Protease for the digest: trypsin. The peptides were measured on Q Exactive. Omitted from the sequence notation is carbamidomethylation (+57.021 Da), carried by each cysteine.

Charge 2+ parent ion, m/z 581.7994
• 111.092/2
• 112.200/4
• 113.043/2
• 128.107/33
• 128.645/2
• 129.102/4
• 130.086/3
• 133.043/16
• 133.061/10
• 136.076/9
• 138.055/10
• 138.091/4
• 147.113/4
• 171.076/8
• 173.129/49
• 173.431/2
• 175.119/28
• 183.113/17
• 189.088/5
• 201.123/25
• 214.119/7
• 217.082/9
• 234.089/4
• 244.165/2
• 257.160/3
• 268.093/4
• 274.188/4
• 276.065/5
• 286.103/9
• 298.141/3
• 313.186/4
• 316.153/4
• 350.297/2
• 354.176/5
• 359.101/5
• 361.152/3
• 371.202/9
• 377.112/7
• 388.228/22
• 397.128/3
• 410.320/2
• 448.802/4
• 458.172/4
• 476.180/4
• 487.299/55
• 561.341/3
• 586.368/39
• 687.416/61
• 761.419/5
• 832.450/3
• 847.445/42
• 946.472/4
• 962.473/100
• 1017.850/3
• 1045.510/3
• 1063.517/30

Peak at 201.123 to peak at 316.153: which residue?
Difference 115.030, in line with aspartate (D) (residue mass 115.027).

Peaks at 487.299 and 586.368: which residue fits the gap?
The match is valine (V): gap 99.069, residue mass 99.068.

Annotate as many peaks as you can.
  175.12 y1+ +R
  274.19 y2+ +V
  388.23 y3+ +N
  487.30 y4+ +V
  586.37 y5+ +V
  687.42 y6+ +T
  847.45 y7+ +C
  962.47 y8+ +D
  1063.52 y9+ +T
  201.12 b2+ +VT
  316.15 b3+ +D
  476.18 b4+ +C
  257.16 y2-NH3+
  371.20 y3-NH3+
  1045.51 y9-H2O+
  183.11 b2-H2O+
  298.14 b3-H2O+
  458.17 b4-H2O+
  173.13 a2+
  189.09 TD-CO internal
  214.12 VN internal
  217.08 TD internal
  276.07 DC internal
  313.19 VVN internal
  359.10 TDC-H2O internal
  361.15 CTV internal
  377.11 TDC internal
  133.04 immonium C(cam)

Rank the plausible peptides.
VTDCTVVNVR (99%)

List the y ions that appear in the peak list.
y1, y2, y3, y4, y5, y6, y7, y8 and y9.